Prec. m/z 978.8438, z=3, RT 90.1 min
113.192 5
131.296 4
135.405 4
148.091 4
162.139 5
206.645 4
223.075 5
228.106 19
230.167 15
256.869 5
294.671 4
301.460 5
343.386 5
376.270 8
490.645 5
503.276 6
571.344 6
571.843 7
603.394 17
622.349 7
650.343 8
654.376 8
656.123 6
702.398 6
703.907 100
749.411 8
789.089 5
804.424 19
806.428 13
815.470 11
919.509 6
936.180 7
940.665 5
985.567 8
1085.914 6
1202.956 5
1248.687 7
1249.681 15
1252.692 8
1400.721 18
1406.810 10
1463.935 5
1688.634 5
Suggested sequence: [TMT6plex]-LC[Carbamidomethyl]FVGLM[Oxidation]SM[Oxidation]IDPPRAAVPDAVGK[TMT6plex]
Est. probability: 90%
Modified residues: a TMT 6/10/11-plex tag on the N-terminus, carbamidomethylation on C2, oxidation on M7, oxidation on M9 and a TMT 6/10/11-plex tag on K23; Chemical formula: C124[13C]8H218N30[15N]2O36S3; Monoisotopic mass: 2933.5583 Da; Precursor mass error: -16.6 ppm; Residues whose order the peaks leave open: L1-C2, M7-D11, P12-A15, A16-V17, P18-D19, A20-G22
Ions assigned: 230.167 [intact tag] | 376.270 [y1] | 503.276 [b2] | 603.394 [y4] | 622.349 [a3] | 650.343 [b3] | 703.907 [y12(2+)] | 749.411 [b4] | 806.428 [b5] | 815.470 [y6] | 919.509 [b6] | 985.567 [y8] | 1406.810 [y12]

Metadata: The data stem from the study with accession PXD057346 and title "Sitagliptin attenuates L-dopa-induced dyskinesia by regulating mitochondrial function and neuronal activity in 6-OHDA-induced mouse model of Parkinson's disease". Sample origin: Mus musculus. Conditions of this sample: run type: fraction series; material: striatum; mixed conditions: vehicle + L-dopa and sitagliptin + L-dopa; fraction: fraction 05. Digested with trypsin. Instrument = Orbitrap Exploris 240; fragmentation = HCD.